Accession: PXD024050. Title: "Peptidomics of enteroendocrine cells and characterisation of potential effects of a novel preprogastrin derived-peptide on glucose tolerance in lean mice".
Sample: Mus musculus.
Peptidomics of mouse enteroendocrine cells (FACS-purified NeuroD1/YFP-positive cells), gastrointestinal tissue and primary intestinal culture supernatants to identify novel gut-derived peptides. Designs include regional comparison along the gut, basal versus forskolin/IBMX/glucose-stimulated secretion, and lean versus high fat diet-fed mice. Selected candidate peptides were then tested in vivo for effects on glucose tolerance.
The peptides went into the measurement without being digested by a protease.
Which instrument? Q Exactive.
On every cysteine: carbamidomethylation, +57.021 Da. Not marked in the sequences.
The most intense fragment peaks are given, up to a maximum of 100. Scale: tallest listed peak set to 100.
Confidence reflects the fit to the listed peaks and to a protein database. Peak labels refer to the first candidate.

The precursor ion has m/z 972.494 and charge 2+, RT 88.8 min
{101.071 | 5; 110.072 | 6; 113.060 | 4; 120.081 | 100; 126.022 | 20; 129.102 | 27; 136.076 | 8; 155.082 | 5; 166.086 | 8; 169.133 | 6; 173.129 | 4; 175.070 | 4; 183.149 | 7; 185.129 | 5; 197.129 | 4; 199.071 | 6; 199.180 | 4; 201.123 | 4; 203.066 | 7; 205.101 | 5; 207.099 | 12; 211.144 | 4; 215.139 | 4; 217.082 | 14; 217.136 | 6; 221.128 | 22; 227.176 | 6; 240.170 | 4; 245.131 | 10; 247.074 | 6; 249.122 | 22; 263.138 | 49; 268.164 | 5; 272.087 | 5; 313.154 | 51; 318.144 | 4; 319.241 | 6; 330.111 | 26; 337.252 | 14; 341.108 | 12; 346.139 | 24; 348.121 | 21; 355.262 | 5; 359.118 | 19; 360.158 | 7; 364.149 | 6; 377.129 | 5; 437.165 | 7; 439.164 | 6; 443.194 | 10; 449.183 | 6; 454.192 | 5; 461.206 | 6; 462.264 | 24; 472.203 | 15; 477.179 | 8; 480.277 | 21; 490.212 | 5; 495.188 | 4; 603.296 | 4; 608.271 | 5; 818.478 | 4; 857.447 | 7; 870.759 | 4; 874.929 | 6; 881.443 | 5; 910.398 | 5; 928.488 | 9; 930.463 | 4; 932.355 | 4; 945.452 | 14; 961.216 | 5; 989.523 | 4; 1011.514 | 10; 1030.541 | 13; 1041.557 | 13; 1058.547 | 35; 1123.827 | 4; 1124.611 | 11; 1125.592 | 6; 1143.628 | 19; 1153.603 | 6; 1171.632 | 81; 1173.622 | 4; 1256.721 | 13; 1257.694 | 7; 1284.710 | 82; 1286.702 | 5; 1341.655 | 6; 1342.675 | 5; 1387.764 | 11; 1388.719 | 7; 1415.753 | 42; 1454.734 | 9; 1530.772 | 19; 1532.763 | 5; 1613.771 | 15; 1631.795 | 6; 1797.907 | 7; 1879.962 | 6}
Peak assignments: 166.086 y1, 313.154 y2, 203.066 b2, 377.129 b4, 490.212 b5, 603.296 b6, 945.452 b9, 1058.547 b10, 1171.632 b11, 1284.710 b12, 1415.753 b13, 1530.772 b14, 272.087 b3-H2O, 359.118 b4-H2O, 472.203 b5-H2O, 881.443 b16-NH3²⁺, 175.070 a2, 1143.628 a11, 1256.721 a12, 1387.764 a13, 173.129 internal SI-CO, 185.129 internal LA, 199.071 internal DT-H2O, 199.180 internal IL-CO, 201.123 internal SI, 217.082 internal DT, 217.136 internal LM-CO, 221.128 internal TF-CO, 227.176 internal IL, 245.131 internal LM, 247.074 internal MD, 249.122 internal TF, 330.111 internal MDT-H2O, 346.139 internal DTF-H2O, 348.121 internal MDT, 360.158 internal LMD, 364.149 internal DTF, 461.206 internal LMDT, 495.188 internal MDTF, 120.081 immonium F
Plausible peptides:
1) DSSSILADRILLMDTFF 0.99
Monoisotopic mass: 1942.9710 Da; Matched intensity: 60%; Measured neutral mass: 1942.973 Da; Residues whose order the peaks leave open: D1-S2, A7-R9